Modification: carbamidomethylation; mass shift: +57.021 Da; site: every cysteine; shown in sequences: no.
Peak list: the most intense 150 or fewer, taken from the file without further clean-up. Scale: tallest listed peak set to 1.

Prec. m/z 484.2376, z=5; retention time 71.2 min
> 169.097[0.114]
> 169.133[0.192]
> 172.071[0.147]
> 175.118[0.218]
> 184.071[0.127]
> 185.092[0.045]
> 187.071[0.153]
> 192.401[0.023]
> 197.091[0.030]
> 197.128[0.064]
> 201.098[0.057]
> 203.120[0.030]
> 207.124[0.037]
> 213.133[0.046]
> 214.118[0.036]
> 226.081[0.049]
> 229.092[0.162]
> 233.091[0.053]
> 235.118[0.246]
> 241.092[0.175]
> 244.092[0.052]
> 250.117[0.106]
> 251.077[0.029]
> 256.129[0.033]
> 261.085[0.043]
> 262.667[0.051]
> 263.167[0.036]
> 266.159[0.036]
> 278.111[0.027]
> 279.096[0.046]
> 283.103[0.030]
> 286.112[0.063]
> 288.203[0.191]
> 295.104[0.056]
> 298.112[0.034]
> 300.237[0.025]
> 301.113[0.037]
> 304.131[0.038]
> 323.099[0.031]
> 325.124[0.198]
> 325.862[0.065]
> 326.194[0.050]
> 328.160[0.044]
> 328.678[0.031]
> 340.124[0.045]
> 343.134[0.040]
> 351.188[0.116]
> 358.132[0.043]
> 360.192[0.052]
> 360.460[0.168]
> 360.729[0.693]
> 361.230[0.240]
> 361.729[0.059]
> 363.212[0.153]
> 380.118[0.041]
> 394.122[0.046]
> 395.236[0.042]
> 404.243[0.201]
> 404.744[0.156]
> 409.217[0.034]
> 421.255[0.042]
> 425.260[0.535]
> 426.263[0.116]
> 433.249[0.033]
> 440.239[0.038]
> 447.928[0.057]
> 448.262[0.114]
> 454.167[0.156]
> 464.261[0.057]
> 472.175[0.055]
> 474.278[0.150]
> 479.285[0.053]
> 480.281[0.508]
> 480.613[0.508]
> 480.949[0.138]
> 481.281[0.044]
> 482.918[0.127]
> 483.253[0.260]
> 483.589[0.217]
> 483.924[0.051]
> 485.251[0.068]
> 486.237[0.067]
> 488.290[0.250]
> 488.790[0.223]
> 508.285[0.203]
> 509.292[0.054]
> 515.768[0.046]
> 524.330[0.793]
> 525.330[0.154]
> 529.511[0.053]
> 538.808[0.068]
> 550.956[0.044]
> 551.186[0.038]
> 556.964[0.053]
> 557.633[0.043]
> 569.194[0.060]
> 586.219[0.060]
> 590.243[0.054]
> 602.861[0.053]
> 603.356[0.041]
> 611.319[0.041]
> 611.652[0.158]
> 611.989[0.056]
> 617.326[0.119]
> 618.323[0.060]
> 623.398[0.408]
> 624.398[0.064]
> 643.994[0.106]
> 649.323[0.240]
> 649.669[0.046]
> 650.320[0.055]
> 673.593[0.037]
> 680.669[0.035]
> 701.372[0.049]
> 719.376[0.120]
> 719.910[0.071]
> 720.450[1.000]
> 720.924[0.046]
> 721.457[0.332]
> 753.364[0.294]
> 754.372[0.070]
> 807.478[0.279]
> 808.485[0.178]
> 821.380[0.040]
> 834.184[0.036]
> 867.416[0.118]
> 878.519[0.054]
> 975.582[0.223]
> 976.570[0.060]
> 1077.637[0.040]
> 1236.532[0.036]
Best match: GGGGGGENYDDPHKTPASPVVHIR
Reliability: 0.99
Mass error: -0.2 ppm; Intensity explained: 71%; Bond coverage: 20 of 23; Source protein: Heterogeneous nuclear ribonucleoprotein L (HNRNPL, P14866); Location: 84-107; Organism: Homo sapiens; Precursor neutral mass: 2416.152 Da
Assignments: 720.450 y6 | 524.330 y4 | 360.729 y6 2+ | 425.260 y3 | 480.281 y13 3+ | 480.613 y13 3+ M+1 | 623.398 y5 | 721.457 y6 M+1 | 807.478 y7 | 488.290 y9 2+ | 235.118 PH internal | 361.230 y6 2+ M+1 | 649.323 y17 3+ | 488.790 y9 2+ M+1 | 975.582 y9 | 175.118 y1 | 404.243 y7 2+ | 325.124 b6-H2O | 169.133 PV-CO internal | 288.203 y2 | 808.485 y7 M+1 | 229.092 b4 | 404.744 y7 2+ M+1 | 454.167 b7-H2O | 525.330 y4 M+1 | 187.071 GE internal | 363.212 PHK internal | 172.071 b3 | 480.949 y13 3+ M+2 | 426.263 y3 M+1 | 169.097 PA internal | 250.117 NY-CO internal | 719.910 y13 2+ | 538.808 y10 2+ | 325.862 y9 3+ | 624.398 y5 M+1 | 197.128 PV internal | 286.112 b5 | 586.219 b8 | 569.194 b8-NH3 | 361.729 y6 2+ M+2 | 447.928 y12 3+ | 464.261 PHKT internal | 201.098 a4 | 472.175 b7 | 878.519 y8 | 556.964 y15 3+ | 602.861 y11 2+ | 479.285 y9-H2O 2+ | 244.092 EN internal | 262.667 y4 2+ | 326.194 y9 3+ M+1 | 226.081 EN-H2O internal | 394.122 YDD internal | 213.133 y3 2+ | 279.096 YD internal | 185.092 SP internal | 481.281 y13 3+ M+3 | 358.132 GGEN internal | 395.236 y7-H2O 2+ | 611.319 y16 3+ | 343.134 b6 | 301.113 GEN internal | 207.124 PH-CO internal | 263.167 y4 2+ M+1 | 266.159 HK internal | 256.129 PAS internal | 283.103 GEN-H2O internal | 278.111 NY internal

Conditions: The biological source of the sample is Homo sapiens. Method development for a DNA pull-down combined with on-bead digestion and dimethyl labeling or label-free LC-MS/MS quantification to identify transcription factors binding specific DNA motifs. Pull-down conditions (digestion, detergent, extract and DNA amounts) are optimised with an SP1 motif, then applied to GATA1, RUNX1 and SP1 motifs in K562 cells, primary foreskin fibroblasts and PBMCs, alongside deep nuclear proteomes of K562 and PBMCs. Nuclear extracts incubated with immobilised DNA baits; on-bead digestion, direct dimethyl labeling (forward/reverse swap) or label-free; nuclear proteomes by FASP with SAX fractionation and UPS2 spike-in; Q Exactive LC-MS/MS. Fragmentation was carried out by HCD.